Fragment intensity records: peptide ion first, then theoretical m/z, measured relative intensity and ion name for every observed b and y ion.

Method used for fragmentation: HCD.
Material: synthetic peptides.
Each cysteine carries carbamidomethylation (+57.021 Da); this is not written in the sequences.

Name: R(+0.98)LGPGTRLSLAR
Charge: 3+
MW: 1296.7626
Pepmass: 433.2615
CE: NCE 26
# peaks
437.267 [5] (y8++)
485.793 [22] (y9++)
514.304 [100] (y10++)
570.846 [15] (y11++)

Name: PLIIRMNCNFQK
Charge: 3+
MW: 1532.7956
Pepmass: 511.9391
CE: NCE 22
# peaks
147.113 [4] (y1)
211.144 [23] (b2)
324.228 [4] (b3)
549.253 [3] (y8++)
556.789 [3] (b9++)
605.795 [20] (y9++)
630.323 [3] (b10++)
662.337 [100] (y10++)
694.352 [3] (b11++)
718.879 [37] (y11++)

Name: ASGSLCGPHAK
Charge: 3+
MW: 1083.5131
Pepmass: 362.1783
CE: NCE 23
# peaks
147.113 [12] (y1)
159.076 [47] (b2)
218.150 [15] (y2)
335.160 [27] (y6++)
355.209 [8] (y3)
391.703 [35] (y7++)
435.219 [39] (y8++)
452.262 [14] (y4)
463.729 [71] (y9++)
507.245 [74] (y10++)
509.283 [67] (y5)
669.314 [100] (y6)
782.398 [21] (y7)
867.378 [6] (b9)
869.430 [15] (y8)

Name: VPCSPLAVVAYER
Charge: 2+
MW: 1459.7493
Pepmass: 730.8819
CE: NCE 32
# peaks
175.119 [17] (y1)
197.128 [20] (b2)
304.162 [4] (y2)
357.159 [20] (b3)
444.191 [16] (b4)
467.225 [6] (y3)
509.290 [9] (y9++)
538.262 [14] (y4)
552.806 [2] (y10++)
632.821 [1] (y11++)
637.330 [23] (y5)
681.348 [48] (y12++)
725.365 [5] (b7)
736.399 [23] (y6)
807.436 [31] (y7)
824.433 [3] (b8)
920.520 [11] (y8)
994.539 [1] (b10)
1017.573 [100] (y9)
1104.605 [57] (y10)
1157.602 [1] (b11)
1264.635 [36] (y11)
1361.688 [5] (y12)

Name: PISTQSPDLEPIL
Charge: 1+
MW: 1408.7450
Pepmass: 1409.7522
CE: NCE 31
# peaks
211.144 [51] (b2)
245.186 [15] (y2)
298.176 [53] (b3)
342.239 [94] (y3)
399.224 [23] (b4)
471.281 [10] (y4)
527.282 [70] (b5)
614.314 [89] (b6)
796.445 [57] (y7)
826.394 [66] (b8)
883.477 [10] (y8)
939.478 [45] (b9)
1068.521 [100] (b10)
1278.658 [15] (b12)

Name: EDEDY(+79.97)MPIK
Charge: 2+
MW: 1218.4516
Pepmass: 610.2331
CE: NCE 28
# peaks
147.113 [49] (y1)
245.077 [33] (b2)
260.197 [12] (y2)
357.250 [100] (y3)
488.290 [37] (y4)
731.320 [51] (y5)
846.347 [83] (y6)
975.389 [25] (y7)
1090.416 [11] (y8)

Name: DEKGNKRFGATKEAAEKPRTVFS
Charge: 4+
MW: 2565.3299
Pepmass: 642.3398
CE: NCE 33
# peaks
106.050 [27] (y1)
245.077 [10] (b2)
253.118 [18] (y2)
353.698 [3] (y6++)
414.720 [3] (b7++)
417.745 [8] (y7++)
487.920 [7] (b13+++)
488.254 [4] (b8++)
511.599 [12] (b14+++)
517.785 [4] (y9++)
535.278 [8] (b15+++)
553.304 [17] (y10++)
578.292 [10] (b16+++)
602.807 [7] (b11++)
609.336 [66] (y5)
617.825 [6] (y11++)
620.990 [31] (b17+++)
666.855 [15] (b12++)
706.388 [100] (y6)
713.055 [4] (y19+++)
731.376 [16] (b13++)
732.062 [53] (y20+++)
732.396 [70] (y13++)
772.080 [26] (b21+++)
774.761 [39] (y21+++)
802.413 [11] (b15++)
821.103 [18] (b22+++)
834.483 [16] (y7)
866.934 [19] (b16++)
963.526 [16] (y8)
1034.563 [9] (y9)
1105.600 [7] (y10)

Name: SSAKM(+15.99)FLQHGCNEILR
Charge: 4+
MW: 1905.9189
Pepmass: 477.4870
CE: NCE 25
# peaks
175.071 [10] (b2)
175.119 [15] (y1)
201.147 [2] (y3++)
288.203 [100] (y2)
374.203 [3] (b4)
391.199 [2] (b7++)
401.287 [66] (y3)
459.873 [3] (b12+++)
502.887 [7] (b13+++)
521.239 [2] (b5)
530.330 [9] (y4)
554.613 [2] (y13+++)
563.775 [2] (y9++)
578.292 [37] (y14+++)
607.303 [19] (y15+++)
620.317 [4] (y10++)
632.284 [23] (b11++)
668.307 [18] (b6)
689.306 [59] (b12++)
693.851 [3] (y11++)
753.827 [49] (b13++)
767.369 [3] (y12++)
861.425 [3] (y7)

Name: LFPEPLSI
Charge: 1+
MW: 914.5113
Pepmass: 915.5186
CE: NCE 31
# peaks
219.134 [10] (y2)
261.160 [8] (b2)
332.218 [4] (y3)
358.213 [3] (b3)
429.271 [100] (y4)
487.255 [2] (b4)
558.313 [4] (y5)
584.308 [2] (b5)
655.366 [43] (y6)
697.392 [2] (b6)
784.424 [2] (b7)
802.435 [7] (y7)

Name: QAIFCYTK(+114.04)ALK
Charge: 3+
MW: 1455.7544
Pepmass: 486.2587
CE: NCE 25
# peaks
147.113 [33] (y1)
200.103 [9] (b2)
260.197 [17] (y2)
287.190 [4] (y4++)
313.187 [9] (b3)
331.234 [26] (y3)
337.713 [13] (y5++)
419.245 [14] (y6++)
460.255 [11] (b4)
499.260 [45] (y7++)
572.795 [100] (y8++)
573.372 [50] (y4)
620.286 [14] (b5)
629.337 [14] (y9++)
674.420 [83] (y5)
783.349 [3] (b6)
837.483 [58] (y6)
997.514 [24] (y7)
1144.582 [7] (y8)

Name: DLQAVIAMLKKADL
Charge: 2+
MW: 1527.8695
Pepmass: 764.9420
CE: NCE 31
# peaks
132.102 [5] (y1)
229.118 [24] (b2)
247.129 [4] (y2)
318.166 [1] (y3)
357.177 [61] (b3)
428.214 [100] (b4)
445.262 [2] (y8++)
446.261 [23] (y4)
501.804 [2] (y9++)
527.282 [49] (b5)
551.339 [4] (y10++)
574.356 [21] (y5)
586.857 [7] (y11++)
640.366 [11] (b6)
641.881 [14] (b12++)
650.886 [18] (y12++)
687.440 [14] (y6)
699.395 [19] (b13++)
707.429 [4] (y13++)
711.404 [11] (b7)
818.480 [18] (y7)
842.444 [4] (b8)
889.518 [41] (y8)
955.528 [3] (b9)
1002.602 [47] (y9)
1101.670 [21] (y10)
1172.707 [19] (y11)
1211.718 [2] (b11)
1282.755 [2] (b12)
1300.766 [3] (y12)